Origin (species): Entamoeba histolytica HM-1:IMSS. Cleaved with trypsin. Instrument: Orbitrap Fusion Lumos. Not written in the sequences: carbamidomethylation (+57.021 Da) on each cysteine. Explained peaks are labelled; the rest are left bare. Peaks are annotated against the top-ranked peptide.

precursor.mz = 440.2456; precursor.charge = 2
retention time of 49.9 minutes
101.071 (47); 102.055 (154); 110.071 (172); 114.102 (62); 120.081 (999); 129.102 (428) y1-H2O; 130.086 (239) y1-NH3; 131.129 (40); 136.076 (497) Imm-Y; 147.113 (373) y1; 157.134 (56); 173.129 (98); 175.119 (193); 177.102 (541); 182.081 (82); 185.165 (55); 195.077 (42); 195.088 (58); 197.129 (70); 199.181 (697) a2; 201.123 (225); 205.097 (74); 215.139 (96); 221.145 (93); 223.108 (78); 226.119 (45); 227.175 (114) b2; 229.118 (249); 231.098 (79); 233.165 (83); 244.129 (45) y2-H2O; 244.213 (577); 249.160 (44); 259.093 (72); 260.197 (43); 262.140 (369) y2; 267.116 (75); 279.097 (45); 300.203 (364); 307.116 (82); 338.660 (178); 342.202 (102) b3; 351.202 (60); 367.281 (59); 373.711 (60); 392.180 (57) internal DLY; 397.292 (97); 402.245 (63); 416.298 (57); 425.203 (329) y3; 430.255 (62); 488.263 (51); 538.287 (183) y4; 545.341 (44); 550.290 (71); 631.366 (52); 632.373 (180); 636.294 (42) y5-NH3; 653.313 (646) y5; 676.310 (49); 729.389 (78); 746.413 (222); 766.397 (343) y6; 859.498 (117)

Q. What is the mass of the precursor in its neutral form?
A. Computed: 878.477 Da. Method: (m/z − 1.00728) × 2.

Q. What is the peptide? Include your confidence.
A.
1. IIDLYDK (almost certain, 99%)
Probable co-eluting peptide: GFEELNSELKR/3 at m/z 441.23, with y1 175.119, b2 205.097, y3 416.298, y4 545.341, y5 632.373, y6 746.413, y7 859.498